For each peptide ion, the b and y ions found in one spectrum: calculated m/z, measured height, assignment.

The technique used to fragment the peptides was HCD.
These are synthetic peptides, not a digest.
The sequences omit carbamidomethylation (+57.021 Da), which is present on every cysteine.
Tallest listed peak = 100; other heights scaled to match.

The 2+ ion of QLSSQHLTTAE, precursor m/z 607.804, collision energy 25
148.060 | 100 (y1)
219.098 | 87 (y2)
242.150 | 45 (b2)
320.145 | 31 (y3)
329.182 | 6 (b3)
341.169 | 1 (b6^2)
397.711 | 2 (b7^2)
416.214 | 2 (b4)
421.193 | 16 (y4)
443.717 | 2 (y8^2)
448.235 | 5 (b8^2)
487.233 | 4 (y9^2)
498.759 | 11 (b9^2)
534.277 | 17 (y5)
534.278 | 17 (b10^2)
543.775 | 2 (y10^2)
544.273 | 2 (b5)
671.336 | 8 (y6)
681.331 | 3 (b6)
794.416 | 6 (b7)
799.394 | 3 (y7)
886.427 | 8 (y8)
895.463 | 9 (b8)
973.458 | 50 (y9)
996.511 | 5 (b9)
1067.548 | 5 (b10)
1086.543 | 4 (y10)

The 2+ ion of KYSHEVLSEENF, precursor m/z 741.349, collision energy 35
166.086 | 100 (y1)
280.129 | 28 (y2)
292.166 | 3 (b2)
372.687 | 7 (b6^2)
409.172 | 3 (y3)
429.229 | 11 (b7^2)
472.745 | 10 (b8^2)
516.257 | 15 (b4)
537.267 | 14 (b9^2)
601.788 | 8 (b10^2)
645.299 | 18 (b5)
738.330 | 2 (y6)
744.367 | 27 (b6)
857.452 | 26 (b7)
944.484 | 9 (b8)
1073.526 | 9 (b9)
1202.569 | 9 (b10)
1316.612 | 2 (b11)

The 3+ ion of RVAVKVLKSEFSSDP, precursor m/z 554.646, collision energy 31
116.071 | 100 (y1)
231.098 | 16 (y2)
327.227 | 6 (b6^2)
426.282 | 8 (b4)
447.816 | 6 (b8^2)
555.853 | 5 (b10^2)
629.388 | 14 (b11^2)
653.446 | 7 (b6)
672.904 | 11 (b12^2)
716.420 | 13 (b13^2)
766.530 | 7 (b7)
773.933 | 72 (b14^2)
894.625 | 6 (b8)

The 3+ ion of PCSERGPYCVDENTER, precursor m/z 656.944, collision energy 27
175.119 | 9 (y1)
258.091 | 27 (b2)
315.637 | 3 (b5^2)
344.148 | 4 (b6^2)
345.123 | 2 (b3)
392.674 | 2 (b7^2)
405.209 | 4 (y3)
474.206 | 12 (b8^2)
511.714 | 4 (y8^2)
519.252 | 11 (y4)
554.221 | 32 (b9^2)
603.755 | 11 (b10^2)
630.266 | 6 (b5)
648.295 | 28 (y5)
661.269 | 19 (b11^2)
687.288 | 3 (b6)
725.790 | 5 (b12^2)
748.333 | 4 (y12^2)
763.322 | 39 (y6)
782.811 | 2 (b13^2)
812.855 | 8 (y13^2)
856.371 | 100 (y14^2)
862.390 | 20 (y7)
897.857 | 4 (b15^2)
936.386 | 100 (y15^2)
947.404 | 7 (b8)
1022.421 | 8 (y8)
1185.484 | 3 (y9)